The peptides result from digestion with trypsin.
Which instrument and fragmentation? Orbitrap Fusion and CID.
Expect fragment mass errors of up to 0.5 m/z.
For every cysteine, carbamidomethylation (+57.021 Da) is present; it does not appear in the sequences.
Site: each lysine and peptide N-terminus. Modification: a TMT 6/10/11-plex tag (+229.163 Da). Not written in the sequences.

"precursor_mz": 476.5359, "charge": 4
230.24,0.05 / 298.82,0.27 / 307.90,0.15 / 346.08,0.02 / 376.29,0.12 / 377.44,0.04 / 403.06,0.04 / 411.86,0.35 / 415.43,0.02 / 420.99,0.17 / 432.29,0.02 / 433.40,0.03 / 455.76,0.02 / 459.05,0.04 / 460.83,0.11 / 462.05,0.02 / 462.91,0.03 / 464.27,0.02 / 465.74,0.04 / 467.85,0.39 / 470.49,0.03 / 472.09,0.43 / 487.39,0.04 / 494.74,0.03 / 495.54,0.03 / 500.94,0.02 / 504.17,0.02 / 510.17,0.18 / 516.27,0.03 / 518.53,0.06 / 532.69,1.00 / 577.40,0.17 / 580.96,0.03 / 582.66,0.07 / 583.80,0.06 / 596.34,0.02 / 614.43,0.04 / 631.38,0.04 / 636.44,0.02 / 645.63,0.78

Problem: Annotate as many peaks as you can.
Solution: 376.29: y1 | 307.90: y3++ | 420.99: y5++ | 467.85: b4++ | 532.69: b5++ | 580.96: b6++ | 645.63: b7++ | 510.17: b9+++ | 596.34: y3-H2O | 472.09: precursor-H2O++++ | 377.44: y1 isotope

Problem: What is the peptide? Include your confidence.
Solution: KAYLEPEHTK [high, 95%]